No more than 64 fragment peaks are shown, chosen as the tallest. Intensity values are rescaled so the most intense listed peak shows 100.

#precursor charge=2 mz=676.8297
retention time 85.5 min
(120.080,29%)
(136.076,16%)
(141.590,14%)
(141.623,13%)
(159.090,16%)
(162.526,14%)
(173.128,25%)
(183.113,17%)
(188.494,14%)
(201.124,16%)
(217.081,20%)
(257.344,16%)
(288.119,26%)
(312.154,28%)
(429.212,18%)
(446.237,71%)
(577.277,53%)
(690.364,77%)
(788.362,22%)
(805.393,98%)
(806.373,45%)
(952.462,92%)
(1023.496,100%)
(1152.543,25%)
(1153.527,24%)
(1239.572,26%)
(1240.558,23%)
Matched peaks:
1023.496: y9+
805.393: y7+
952.462: y8+
690.364: y6+
446.237: y4+
577.277: y5+
120.080: imm(F)
312.154: b3-H2O+
1239.572: y11+
288.119: internal SEA
1152.543: y10+
173.128: a2+
788.362: y7-NH3+
217.081: internal SE
429.212: y4-NH3+
183.113: b2-H2O+
201.124: b2+
Putative peptide: ISEAFDLMNQGK
Reliability: secure, 99%
Elemental formula: C58H93N15O20S
Calculated monoisotopic mass: 1351.6442 Da
Mass error: +0.5 ppm
Share of listed intensity explained: 79%

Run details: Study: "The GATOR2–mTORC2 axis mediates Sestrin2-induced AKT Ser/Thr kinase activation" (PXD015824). The analysed material came from Homo sapiens. Recorded for this sample: strain: HepG2; material: cell lysate; extract: anti-Flag pull-down; time: 24 h after adenovirus. Enzymatic digestion was performed using trypsin. Mass spectrometer: Orbitrap Fusion. Fragmentation method: HCD.